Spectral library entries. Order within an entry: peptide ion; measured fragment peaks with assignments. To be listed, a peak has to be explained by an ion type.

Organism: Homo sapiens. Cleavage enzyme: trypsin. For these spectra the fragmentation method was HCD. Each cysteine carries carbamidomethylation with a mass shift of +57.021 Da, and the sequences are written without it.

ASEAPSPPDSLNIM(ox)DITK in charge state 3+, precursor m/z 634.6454
129.102 / 1000 "y1-H2O+",
130.086 / 297 "y1-NH3+",
147.113 / 622 "y1+",
159.077 / 576 "b2+",
248.161 / 450 "y2+",
270.109 / 955 "b3-H2O+",
288.119 / 830 "b3+",
310.140 / 381 "internal-PPD",
341.146 / 364 "b4-H2O+",
359.156 / 532 "b4+",
361.246 / 228 "y3+",
375.169 / 245 "internal-NIM(ox)",
376.154 / 298 "internal-IM(ox)D",
476.273 / 288 "y4+",
543.243 / 311 "b6+",
559.308 / 309 "y5-CH4SO+",
623.308 / 640 "y5+",
624.303 / 311 "internal-PPDSLN",
648.347 / 552 "y12-CH4SO++",
672.393 / 203 "y6-CH4SO+",
680.344 / 735 "y12++",
736.389 / 254 "y6+",
833.412 / 214 "y7-NH3+",
850.436 / 918 "y7+",
1198.637 / 248 "y11-CH4SO+",
1262.633 / 281 "y11+"
Probability: 99%